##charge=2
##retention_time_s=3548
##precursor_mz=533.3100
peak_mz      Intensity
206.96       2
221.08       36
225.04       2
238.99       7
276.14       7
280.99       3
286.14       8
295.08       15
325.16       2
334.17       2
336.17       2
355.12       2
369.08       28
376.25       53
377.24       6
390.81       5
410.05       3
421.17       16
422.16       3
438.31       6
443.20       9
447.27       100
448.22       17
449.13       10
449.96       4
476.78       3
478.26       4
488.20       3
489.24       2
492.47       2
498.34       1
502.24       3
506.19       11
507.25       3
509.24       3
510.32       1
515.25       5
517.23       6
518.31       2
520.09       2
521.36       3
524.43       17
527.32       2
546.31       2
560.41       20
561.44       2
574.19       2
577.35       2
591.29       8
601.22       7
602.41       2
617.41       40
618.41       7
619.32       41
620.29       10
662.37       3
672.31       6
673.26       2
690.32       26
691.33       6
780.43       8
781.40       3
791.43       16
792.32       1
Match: LGDYGLAK[+229.1629]
Estimated confidence: 99%
Precursor mass error: -1.4 ppm
Bonds covered: 6 of 7
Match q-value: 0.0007
Species: Homo sapiens
Order taken from the database: G2-D3
Marked peaks: b3 at 286.14, y1 at 376.25, y1 M+1 at 377.24, a4 at 421.17, y2 at 447.27, y2 M+1 at 448.22, y7 2+ at 476.78, b5-H2O at 488.20, b5 at 506.19, b5 M+1 at 507.25, prec-H2O 2+ at 524.43, y3 at 560.41, y3 M+1 at 561.44, a6 at 591.29, b6-H2O at 601.22, b6-H2O M+1 at 602.41, y4 at 617.41, y4 M+1 at 618.41, b6 at 619.32, b6 M+1 at 620.29, a7 at 662.37, b7-H2O at 672.31, b7-H2O M+1 at 673.26, b7 at 690.32, b7 M+1 at 691.33, y5 at 780.43, y5 M+1 at 781.40

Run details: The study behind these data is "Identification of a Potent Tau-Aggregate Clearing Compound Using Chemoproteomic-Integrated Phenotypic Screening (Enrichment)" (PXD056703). The biological source of the sample is Homo sapiens. Conditions of this sample: strain: SH-SY5Y; material: cell lysate; extract: streptavidin enrichment of probe-labelled proteins. The digest was prepared with trypsin. MS/MS on Orbitrap Fusion Lumos, fragmentation by CID. Fragment tolerance: 0.5 m/z.